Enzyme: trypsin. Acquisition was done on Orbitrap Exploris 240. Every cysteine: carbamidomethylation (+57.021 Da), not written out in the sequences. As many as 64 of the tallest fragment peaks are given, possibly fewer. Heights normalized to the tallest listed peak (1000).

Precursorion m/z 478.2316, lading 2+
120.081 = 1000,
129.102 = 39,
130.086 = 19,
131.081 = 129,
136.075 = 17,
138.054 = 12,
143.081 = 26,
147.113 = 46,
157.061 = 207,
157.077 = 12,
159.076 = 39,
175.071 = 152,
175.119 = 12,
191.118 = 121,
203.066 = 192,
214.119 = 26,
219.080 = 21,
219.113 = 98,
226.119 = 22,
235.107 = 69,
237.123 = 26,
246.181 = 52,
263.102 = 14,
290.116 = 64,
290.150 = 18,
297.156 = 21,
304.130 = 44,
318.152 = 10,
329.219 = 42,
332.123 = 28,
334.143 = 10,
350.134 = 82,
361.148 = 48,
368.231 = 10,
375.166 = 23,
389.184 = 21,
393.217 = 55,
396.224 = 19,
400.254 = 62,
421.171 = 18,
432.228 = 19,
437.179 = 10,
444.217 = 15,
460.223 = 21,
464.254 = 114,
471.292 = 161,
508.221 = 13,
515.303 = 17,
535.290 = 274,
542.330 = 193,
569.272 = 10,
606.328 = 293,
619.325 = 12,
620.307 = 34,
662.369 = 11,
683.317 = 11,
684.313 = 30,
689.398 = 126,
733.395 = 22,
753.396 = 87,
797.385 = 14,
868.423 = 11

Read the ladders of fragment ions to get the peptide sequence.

The 2+ precursor ion, m/z 478.2316, has neutral mass 954.449 Da.

y series | from C-terminus | start H2O + H+ (19.018):
y1 147.113: +128.095 = K
y2 246.181: +99.068 = V
y3 393.217: +147.036 = M(+15.99)
y4 464.254: +71.037 = A
y5 535.290: +71.036 = A
y6 606.328: +71.038 = A
y7 753.396: +147.068 = F
y8 868.423: +115.027 = D
From the end of the y ladder to the whole peptide (MH+): 87.03 = S

Here is the b series, read from the N-terminus and starting from a proton (1.007):
b2 203.066: +202.059 = maybe A + M, or D + S; order not shown
b3 350.134: +147.068 = F
b4 421.171: +71.037 = A

Sequence matched: SDFAAAM[+15.9949]VK (theoretical mass 954.448 Da).

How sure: 99%
Assignments:
F immonium 120.081
y6 606.328
y5 535.290
y6-64 542.330
b2 203.066
y5-64 471.292
a2 175.071
y7-64 689.398
internal FA-28 191.118
y4 464.254
internal FA 219.113
y7 753.396
b3 350.134
internal DF-28 235.107
internal AAM[+15.9949] 290.116
y4-64 400.254
y3 393.217
y2 246.181
y1 147.113
y3-64 329.219
y1-18 129.102
b3-18 332.123
internal AA 143.081
internal AAA 214.119
internal AAM[+15.9949]V 389.184
internal AM[+15.9949] 219.080
y1-17 130.086
internal FAA 290.150
b4 421.171
internal DF 263.102
y8 868.423
internal DFA 334.143